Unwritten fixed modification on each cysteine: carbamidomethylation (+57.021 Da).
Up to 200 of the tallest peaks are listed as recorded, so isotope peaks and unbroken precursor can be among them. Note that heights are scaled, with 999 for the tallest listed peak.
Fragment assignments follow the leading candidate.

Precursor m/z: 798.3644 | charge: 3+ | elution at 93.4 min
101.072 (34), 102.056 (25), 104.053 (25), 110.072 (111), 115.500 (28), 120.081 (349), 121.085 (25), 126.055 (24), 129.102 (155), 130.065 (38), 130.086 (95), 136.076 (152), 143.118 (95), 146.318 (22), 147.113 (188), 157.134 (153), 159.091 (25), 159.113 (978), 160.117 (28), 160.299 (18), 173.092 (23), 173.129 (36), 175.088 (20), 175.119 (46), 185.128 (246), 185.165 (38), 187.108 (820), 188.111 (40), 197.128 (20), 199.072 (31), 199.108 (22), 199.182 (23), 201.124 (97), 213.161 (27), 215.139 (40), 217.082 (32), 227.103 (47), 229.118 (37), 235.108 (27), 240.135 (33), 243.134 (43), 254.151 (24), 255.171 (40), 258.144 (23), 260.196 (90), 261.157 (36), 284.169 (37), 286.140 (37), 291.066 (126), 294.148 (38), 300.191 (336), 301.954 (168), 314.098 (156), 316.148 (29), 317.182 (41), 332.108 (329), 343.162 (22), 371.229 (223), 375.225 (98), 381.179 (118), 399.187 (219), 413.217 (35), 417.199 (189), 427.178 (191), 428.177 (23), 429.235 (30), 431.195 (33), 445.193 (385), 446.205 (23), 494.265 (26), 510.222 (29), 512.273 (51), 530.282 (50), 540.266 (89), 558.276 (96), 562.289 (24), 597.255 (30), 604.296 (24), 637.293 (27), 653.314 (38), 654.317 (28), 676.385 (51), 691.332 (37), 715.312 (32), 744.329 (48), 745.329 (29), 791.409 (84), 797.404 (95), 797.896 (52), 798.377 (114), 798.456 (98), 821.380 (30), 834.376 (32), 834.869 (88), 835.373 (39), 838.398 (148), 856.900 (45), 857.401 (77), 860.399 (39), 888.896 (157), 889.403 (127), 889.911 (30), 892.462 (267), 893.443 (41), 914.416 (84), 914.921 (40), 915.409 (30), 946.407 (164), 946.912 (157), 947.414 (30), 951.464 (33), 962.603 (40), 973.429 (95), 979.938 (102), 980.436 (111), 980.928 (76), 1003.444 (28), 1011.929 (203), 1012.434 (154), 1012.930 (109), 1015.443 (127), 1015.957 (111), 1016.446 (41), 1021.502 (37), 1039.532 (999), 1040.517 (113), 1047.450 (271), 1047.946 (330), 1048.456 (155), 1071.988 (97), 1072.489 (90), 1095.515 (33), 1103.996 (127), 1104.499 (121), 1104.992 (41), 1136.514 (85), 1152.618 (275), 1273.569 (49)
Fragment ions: y1+ = 147.113, y2+ = 294.148, y3+ = 381.179, y4+ = 510.222, y5+ = 597.255, y6+ = 744.329, y8+ = 973.429, y10+ = 1273.569, y14++ = 860.399, y15++ = 888.896, y16++ = 946.407, y17++ = 1011.929, y18++ = 1047.450, y19++ = 1103.996, b2+ = 187.108, b3+ = 300.191, b4+ = 371.229, y1-H2O+ = 129.102, y1-NH3+ = 130.086, y3-CH4SO+ = 317.182, y7-NH3++ = 428.177, y9-CH4SO+ = 1072.489, y15-CH4SO++ = 856.900, y16-CH4SO++ = 914.416, y17-CH4SO++ = 979.938, y19-CH4SO++ = 1071.988, a2+ = 159.113, internal IA-CO = 157.134, internal IA = 185.128, internal VI-CO = 185.165, internal VI = 213.161, internal FS = 235.108, internal DGGL = 343.162, internal IAMD = 431.195, imm Q = 101.072, imm E = 102.056, imm M = 104.053, imm H = 110.072, imm F = 120.081, imm Y = 136.076, imm F M+1 = 121.085, a2+ M+1 = 160.117, b2+ M+1 = 188.111, y6+ M+1 = 745.329, y15-CH4SO++ M+1 = 857.401, y15++ M+1 = 889.403, y15++ M+2 = 889.911, y16-CH4SO++ M+1 = 914.921, y16++ M+1 = 946.912, y16++ M+2 = 947.414, y17-CH4SO++ M+1 = 980.436, y17++ M+1 = 1012.434, y17++ M+2 = 1012.930, y18++ M+1 = 1047.946, y18++ M+2 = 1048.456, y19++ M+1 = 1104.499, y19++ M+2 = 1104.992
Leading candidate: SVIAMDGGLFEHYTQFSESM(ox)K
Probability correct: 99%
Modifications: oxidation on M20
Calculated monoisotopic mass: 2392.0715 Da
Mass error: -0.1 ppm
Intensity explained: 53%
Precursor neutral mass: 2392.071 Da
Stretches of unproven order: S1-V2, G8-E11, H12-Y13, T14-Q15
Another precursor seems to contribute: ESDLIFTDSTIDLK [z=2] - b2+ = 217.082, y2+ = 260.196, b3+ = 332.108, y3+ = 375.225, b4+ = 445.193, b5+ = 558.276, y6+ = 676.385, y7+ = 791.409, y8+ = 892.462, y9+ = 1039.532, y10+ = 1152.618

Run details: In terms of species, the sample is from Arabidopsis thaliana. Recorded for this sample: strain: Columbia-0; genotype: wild type. Digestion was done with trypsin. Fragmentation by HCD; spectra measured on Q Exactive HF.